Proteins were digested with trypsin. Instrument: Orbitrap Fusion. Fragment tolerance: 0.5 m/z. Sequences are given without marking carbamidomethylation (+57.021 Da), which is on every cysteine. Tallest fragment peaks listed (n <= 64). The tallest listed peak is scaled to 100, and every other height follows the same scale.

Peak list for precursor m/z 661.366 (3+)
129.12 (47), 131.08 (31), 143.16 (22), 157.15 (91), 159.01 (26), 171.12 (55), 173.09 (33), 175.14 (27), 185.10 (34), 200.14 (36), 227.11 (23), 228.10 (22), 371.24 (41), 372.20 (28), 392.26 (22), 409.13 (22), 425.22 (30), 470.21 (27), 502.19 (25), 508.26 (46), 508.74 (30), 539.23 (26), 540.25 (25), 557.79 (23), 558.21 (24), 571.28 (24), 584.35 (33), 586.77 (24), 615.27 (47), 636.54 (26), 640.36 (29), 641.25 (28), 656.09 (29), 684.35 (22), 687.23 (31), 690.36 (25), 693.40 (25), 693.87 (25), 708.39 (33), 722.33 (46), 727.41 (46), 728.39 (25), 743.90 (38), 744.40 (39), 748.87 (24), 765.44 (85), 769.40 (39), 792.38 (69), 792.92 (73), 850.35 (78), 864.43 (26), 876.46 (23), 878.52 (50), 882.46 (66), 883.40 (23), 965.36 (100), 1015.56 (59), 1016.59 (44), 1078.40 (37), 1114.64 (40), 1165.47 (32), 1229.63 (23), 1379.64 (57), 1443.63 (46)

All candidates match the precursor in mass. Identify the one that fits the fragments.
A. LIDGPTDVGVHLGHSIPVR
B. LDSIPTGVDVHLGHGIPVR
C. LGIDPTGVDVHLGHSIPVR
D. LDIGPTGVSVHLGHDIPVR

Candidate C, LGIDPTGVDVHLGHSIPVR.

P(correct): 99%
Labelled peaks: 143.16 = a2 | 157.15 = y1-H2O | 171.12 = b2 | 175.14 = y1 | 371.24 = y3 | 508.26 = y9 2+ | 558.21 = y10 2+ | 571.28 = y5 | 615.27 = y11 2+ | 684.35 = y13-H2O 2+ | 690.36 = y6-H2O | 693.87 = y13 2+ | 708.39 = y6 | 744.40 = y14 2+ | 765.44 = y7 | 792.92 = y15 2+ | 850.35 = y16 2+ | 878.52 = y8 | 1015.56 = y9 | 1016.59 = y9 M+1 | 1114.64 = y10 | 1229.63 = y11